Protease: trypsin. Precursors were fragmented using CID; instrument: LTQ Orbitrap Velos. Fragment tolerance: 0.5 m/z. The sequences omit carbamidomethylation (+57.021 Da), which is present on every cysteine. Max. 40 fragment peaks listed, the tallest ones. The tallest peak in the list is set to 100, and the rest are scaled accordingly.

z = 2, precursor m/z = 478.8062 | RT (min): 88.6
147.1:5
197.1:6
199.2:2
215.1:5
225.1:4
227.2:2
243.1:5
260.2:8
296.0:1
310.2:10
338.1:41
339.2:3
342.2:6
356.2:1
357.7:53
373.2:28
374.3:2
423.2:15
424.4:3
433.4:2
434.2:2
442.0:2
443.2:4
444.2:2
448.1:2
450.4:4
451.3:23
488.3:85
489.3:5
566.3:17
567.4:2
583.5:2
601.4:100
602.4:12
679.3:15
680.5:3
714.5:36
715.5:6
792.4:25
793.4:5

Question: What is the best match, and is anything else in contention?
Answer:
#1 EIILDLIK [99%]

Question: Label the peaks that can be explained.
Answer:
  147.1 y1 +K
  260.2 y2 +I
  373.2 y3 +L
  488.3 y4 +D
  601.4 y5 +L
  714.5 y6 +I
  357.7 y6++
  243.1 b2 +EI
  583.5 y5-H2O
  225.1 b2-H2O
  338.1 b3-H2O
  451.3 b4-H2O
  566.3 b5-H2O
  679.3 b6-H2O
  792.4 b7-H2O
  215.1 a2
  374.3 y3 iso1
  489.3 y4 iso1
  567.4 b5-H2O iso1
  602.4 y5 iso1
  680.5 b6-H2O iso1
  715.5 y6 iso1
  793.4 b7-H2O iso1

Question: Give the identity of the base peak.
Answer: mz=601.4; ion=y5; description=the last 5 residues (LDLIK), charge 1+

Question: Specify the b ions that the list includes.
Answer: b2.

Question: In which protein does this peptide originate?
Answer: Uncharacterized protein (mhp173, Q601M9, Mesomycoplasma hyopneumoniae), residues 87 to 94.

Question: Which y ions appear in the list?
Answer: y1, y2, y3, y4, y5 and y6.